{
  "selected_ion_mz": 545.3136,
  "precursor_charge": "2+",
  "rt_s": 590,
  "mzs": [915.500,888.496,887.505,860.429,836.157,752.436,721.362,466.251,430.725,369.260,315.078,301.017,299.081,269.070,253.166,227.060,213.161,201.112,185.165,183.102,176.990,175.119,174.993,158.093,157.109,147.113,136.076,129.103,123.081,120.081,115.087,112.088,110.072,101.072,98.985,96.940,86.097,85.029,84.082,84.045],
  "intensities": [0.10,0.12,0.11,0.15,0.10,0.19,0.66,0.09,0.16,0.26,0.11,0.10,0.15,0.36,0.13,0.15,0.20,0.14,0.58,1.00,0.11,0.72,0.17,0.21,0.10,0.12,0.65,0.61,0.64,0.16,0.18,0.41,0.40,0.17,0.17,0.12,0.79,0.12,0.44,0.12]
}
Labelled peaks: 86.097 is immonium L/I, 175.119 is y1, 721.362 is y7, 136.076 is immonium Y, 185.165 is a2, 112.088 is immonium R-17, 369.260 is b3, 158.093 is y1-17, 213.161 is b2, 752.436 is b8, 430.725 is y8-17^2+, 860.429 is y8-17, 253.166 is b5-18^2+, 887.505 is a9, 157.109 is y1-18, 915.500 is b9
Peptide: VIRPGTAGYR (very likely, 90%)
Elemental formula: C48H80N16O13
Calculated mass: 1088.6091 Da
Mass error: +3.3 ppm
Cleavages seen: 4 of 9
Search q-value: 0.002
Source protein: Arginine biosynthesis bifunctional protein ArgJ (argJ, A0A0K2GBD1)
Residues: 242-251
Organism: Nitrospira moscoviensis
Order taken from the database: V1-I2, P4-G8

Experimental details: The biological material was derived from Nitrospira moscoviensis. Sample details: strain: M-1; genome: NZ_CP011801.1; material: cells; medium: NOB mineral salts medium with nitrite; setting: membrane bioreactor, steady state; extract: membrane protein fraction (DDM solubilised). Enzymatic digestion was performed using trypsin. Recorded on Q Exactive.